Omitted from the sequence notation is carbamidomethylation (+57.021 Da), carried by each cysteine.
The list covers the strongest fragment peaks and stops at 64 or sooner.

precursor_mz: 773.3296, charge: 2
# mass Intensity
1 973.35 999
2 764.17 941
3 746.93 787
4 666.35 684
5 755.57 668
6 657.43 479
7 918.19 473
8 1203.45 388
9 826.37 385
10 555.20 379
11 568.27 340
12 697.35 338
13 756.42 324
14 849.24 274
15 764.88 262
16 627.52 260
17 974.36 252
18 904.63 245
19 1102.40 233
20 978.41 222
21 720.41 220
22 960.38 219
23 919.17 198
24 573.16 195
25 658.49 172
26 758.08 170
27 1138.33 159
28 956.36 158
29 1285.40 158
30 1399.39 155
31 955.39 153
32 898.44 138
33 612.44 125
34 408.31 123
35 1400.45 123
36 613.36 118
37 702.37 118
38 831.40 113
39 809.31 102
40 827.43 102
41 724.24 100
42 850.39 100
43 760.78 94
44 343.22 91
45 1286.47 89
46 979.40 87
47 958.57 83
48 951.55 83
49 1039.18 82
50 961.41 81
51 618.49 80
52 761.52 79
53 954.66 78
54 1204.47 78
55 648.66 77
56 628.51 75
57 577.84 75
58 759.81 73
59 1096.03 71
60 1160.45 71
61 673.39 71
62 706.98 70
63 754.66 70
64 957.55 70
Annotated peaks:
ion	m/z
y3 +FNK	408.31
y4 +C	568.27
y5 +E	697.35
y6 +E	826.37
y7 +F	973.35
y8 +E	1102.40
y9 +T	1203.45
y10 2+ +Q	666.35
b3 +DVQ	343.22
b5 +TE	573.16
b6 +F	720.41
b7 +E	849.24
b8 +E	978.41
b9 +C	1138.33
b10 +F	1285.40
b11 +N	1399.39
y6-NH3	809.31
y7-H2O	955.39
y7-NH3	956.36
y10-H2O 2+	657.43
y11-H2O 2+	706.98
b5-H2O	555.20
b6-H2O	702.37
b7-H2O	831.40
b8-H2O	960.38
parent-H2O 2+	764.17
y6 isotope	827.43
b7 isotope	850.39
y7-NH3 isotope	957.55
b8-H2O isotope	961.41
y7 isotope	974.36
b8 isotope	979.40
y9 isotope	1204.47
b10 isotope	1286.47
b11 isotope	1400.45
Candidate: DVQTEFEECFNK (near certain)
Modifications: only the fixed ones; Elemental formula: C66H96N16O25S; Monoisotopic mass: 1544.6453 Da; Precursor error: -0.4 ppm; Bond coverage: 10 of 11; Observed mass: 1544.645 Da; Order taken from the database: D1-V2

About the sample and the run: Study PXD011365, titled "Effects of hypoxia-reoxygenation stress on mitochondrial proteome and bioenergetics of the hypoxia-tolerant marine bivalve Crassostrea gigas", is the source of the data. Species of origin: Magallana gigas. Conditions of this sample: material: gill mitochondria; extract: phosphoprotein-enriched mitochondrial proteins. The peptides result from digestion with trypsin. Low-resolution MS/MS; allow 0.5 m/z on fragment masses.